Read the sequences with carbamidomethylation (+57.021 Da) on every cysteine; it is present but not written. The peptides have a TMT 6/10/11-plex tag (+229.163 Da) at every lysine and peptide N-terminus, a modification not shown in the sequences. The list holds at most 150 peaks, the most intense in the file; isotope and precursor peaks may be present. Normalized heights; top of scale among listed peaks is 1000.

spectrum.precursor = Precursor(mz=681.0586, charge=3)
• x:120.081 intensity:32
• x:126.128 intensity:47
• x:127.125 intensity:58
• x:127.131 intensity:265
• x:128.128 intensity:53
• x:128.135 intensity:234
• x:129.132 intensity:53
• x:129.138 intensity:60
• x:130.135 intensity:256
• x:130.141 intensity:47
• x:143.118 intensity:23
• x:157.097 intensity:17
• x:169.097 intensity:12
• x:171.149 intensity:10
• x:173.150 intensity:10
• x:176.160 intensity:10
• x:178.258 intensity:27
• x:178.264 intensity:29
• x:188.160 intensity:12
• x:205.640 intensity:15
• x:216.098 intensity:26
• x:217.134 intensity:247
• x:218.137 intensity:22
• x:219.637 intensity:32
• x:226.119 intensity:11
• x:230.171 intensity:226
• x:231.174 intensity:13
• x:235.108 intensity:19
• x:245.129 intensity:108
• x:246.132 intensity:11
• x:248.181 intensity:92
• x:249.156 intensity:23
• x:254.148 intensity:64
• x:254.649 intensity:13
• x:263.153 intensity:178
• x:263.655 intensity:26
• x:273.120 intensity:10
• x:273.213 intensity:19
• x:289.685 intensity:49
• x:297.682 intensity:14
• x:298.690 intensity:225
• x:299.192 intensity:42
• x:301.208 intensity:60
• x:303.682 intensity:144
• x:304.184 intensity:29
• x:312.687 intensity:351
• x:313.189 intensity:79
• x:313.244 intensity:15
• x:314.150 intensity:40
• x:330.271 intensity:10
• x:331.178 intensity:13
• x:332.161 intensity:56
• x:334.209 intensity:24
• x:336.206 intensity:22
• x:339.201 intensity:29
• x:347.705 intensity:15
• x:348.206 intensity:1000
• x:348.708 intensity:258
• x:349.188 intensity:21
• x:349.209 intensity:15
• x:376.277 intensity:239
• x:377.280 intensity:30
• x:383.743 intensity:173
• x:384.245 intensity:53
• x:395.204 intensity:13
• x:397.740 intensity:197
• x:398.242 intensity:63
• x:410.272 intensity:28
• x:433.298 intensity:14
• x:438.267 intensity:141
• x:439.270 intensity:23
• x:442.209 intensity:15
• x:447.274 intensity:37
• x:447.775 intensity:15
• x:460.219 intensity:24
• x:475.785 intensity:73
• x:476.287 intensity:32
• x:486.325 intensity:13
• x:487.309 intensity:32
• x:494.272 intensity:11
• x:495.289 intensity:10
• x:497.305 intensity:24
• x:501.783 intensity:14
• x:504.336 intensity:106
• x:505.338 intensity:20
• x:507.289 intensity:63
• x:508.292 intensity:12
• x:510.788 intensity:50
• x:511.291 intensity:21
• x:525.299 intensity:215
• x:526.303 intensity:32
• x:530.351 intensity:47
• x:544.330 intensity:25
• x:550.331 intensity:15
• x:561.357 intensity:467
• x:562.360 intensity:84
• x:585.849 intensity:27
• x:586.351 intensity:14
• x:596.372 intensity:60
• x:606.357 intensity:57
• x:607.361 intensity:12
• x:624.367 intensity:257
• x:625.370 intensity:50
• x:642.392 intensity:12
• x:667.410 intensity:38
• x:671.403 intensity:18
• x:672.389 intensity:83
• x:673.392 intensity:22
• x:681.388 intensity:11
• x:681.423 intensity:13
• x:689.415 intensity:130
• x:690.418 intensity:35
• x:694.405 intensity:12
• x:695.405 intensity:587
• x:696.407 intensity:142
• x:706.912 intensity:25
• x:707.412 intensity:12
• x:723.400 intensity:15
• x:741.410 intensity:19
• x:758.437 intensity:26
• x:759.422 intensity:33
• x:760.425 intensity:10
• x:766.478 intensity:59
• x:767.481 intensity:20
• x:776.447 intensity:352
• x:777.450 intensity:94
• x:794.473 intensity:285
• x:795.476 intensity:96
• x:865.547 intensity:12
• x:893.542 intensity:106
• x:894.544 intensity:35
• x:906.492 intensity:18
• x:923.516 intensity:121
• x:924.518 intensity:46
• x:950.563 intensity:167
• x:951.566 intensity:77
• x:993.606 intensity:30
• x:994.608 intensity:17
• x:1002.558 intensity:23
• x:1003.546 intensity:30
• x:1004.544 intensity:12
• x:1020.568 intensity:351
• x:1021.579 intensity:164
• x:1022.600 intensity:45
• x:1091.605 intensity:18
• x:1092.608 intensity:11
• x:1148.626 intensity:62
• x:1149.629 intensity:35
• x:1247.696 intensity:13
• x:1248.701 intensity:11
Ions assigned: 376.277 [y1], 504.336 [y2], 561.357 [y3], 689.415 [y4], 776.447 [y5], 923.516 [y6], 1020.568 [y7], 510.788 [y7++], 1091.605 [y8], 1148.626 [y9], 1247.696 [y10], 301.208 [b1], 438.267 [b2], 219.637 [b2++], 525.299 [b3], 263.153 [b3++], 624.367 [b4], 312.687 [b4++], 695.405 [b5], 348.206 [b5++], 794.473 [b6], 397.740 [b6++], 893.542 [b7], 447.274 [b7++], 950.563 [b8], 475.785 [b8++], 486.325 [y2-H2O], 487.309 [y2-NH3], 544.330 [y3-NH3], 671.403 [y4-H2O], 672.389 [y4-NH3], 758.437 [y5-H2O], 759.422 [y5-NH3], 906.492 [y6-NH3], 1002.558 [y7-H2O], 1003.546 [y7-NH3], 501.783 [y7-H2O++], 507.289 [b3-H2O], 254.148 [b3-H2O++], 606.357 [b4-H2O], 303.682 [b4-H2O++], 339.201 [b5-H2O++], 273.213 [a1], 410.272 [a2], 497.305 [a3], 596.372 [a4], 667.410 [a5], 766.478 [a6], 865.547 [a7], 157.097 [internal VG], 169.097 [internal AP], 216.098 [internal SQ], 217.134 [internal PF-CO], 226.119 [internal GAP], 235.108 [internal FS], 245.129 [internal PF], 273.120 [internal SQG], 314.150 [internal PFS-H2O], 332.161 [internal PFS], 395.204 [internal HSVA], 460.219 [internal PFSQ], 120.081 [imm(F)], 230.171 [cleaved tag], 126.128 [tag reporter], 127.125 [tag reporter], 127.131 [tag reporter], 128.128 [tag reporter], 128.135 [tag reporter], 129.132 [tag reporter], 129.138 [tag reporter], 130.135 [tag reporter], 130.141 [tag reporter], 218.137 [internal PF-CO isotope], 231.174 [cleaved tag isotope], 246.132 [internal PF isotope], 254.649 [b3-H2O++ isotope], 263.655 [b3++ isotope], 304.184 [b4-H2O++ isotope], 313.189 [b4++ isotope], 348.708 [b5++ isotope], 349.209 [b5++ 2nd isotope], 377.280 [y1 isotope], 398.242 [b6++ isotope], 439.270 [b2 isotope], 447.775 [b7++ isotope], 476.287 [b8++ isotope], 505.338 [y2 isotope], 508.292 [b3-H2O isotope], 511.291 [y7++ isotope], 526.303 [b3 isotope], 562.360 [y3 isotope], 607.361 [b4-H2O isotope], 625.370 [b4 isotope], 673.392 [y4-NH3 isotope], 690.418 [y4 isotope], 696.407 [b5 isotope], 760.425 [y5-NH3 isotope], 767.481 [a6 isotope], 777.450 [y5 isotope], 795.476 [b6 isotope], 894.544 [b7 isotope], 924.518 [y6 isotope], 951.566 [b8 isotope], 1004.544 [y7-NH3 isotope], 1021.579 [y7 isotope], 1092.608 [y8 isotope], 1149.629 [y9 isotope], 1248.701 [y10 isotope]
Peptide candidates:
#1 AHSVAVVGAPFSQGQK, almost certain, 99%
Molecular formula: C86[13C]8H151N23[15N]2O25 | Precursor mass error: +0.9 ppm | Intensity explained: 89% | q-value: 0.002 | Protein: Arginase (Arg2, A0A061I0U3) | Location: 23-38 | Taxon: Cricetulus griseus | Specificity: one end was not made by the enzyme | Residues the ladder does not order: none

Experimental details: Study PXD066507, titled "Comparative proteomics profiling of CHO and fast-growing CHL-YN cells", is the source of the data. The sample was sourced from Cricetulus griseus. Sample details: tmt channels: CHO-K1-IgG cells, CHL-YN-IgG cells, lung tissue (triplicates); fraction: 24. Protein digestion was performed with trypsin. MS instrument: Orbitrap Fusion Lumos | fragmentation: HCD.